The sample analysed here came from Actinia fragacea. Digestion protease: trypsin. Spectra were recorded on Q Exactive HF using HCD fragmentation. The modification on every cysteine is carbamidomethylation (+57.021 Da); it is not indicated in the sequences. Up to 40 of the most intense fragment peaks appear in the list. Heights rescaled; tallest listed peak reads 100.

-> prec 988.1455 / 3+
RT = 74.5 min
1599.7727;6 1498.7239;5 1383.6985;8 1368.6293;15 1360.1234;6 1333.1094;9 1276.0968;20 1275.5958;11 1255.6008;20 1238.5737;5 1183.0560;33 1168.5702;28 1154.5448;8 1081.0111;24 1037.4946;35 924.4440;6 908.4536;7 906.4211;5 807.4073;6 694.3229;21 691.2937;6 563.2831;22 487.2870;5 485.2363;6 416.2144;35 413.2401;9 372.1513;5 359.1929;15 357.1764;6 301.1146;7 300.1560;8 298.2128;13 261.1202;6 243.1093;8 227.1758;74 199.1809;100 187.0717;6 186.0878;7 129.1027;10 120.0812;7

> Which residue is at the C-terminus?
Lysine, written K.

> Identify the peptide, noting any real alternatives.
{"LLADGQGFSPETFTDKSPYTIMFGPDK": "99%"}

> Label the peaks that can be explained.
a(2) (199.18), b(2) (227.18), y(4) (416.21), y(18)++ (1037.49), y(21)++ (1183.06), y(10) (1168.57), y(19)++ (1081.01), y(5) (563.28), y(6) (694.32), y(23)++ isotope (1276.10), y(11) (1255.60), y(25)++ (1368.63), y(3) (359.19), b(3) (298.21), y(23)++ (1275.60), y(1)-H2O (129.10), y(24)++ (1333.11), b(4) (413.24), y(20)++ (1154.54), GQG internal (243.11), LAD internal (300.16), y(12) (1383.70), GQ internal (186.09), DGQ internal (301.11), immonium F (120.08), y(8) (908.45), y(14) (1599.77), y(25)-NH3++ (1360.12), PETFTD internal (691.29), AD internal (187.07), y(7) (807.41), y(16)++ (924.44), LADG internal (357.18), ADGQ internal (372.15), y(11)-NH3 (1238.57), y(13) (1498.72)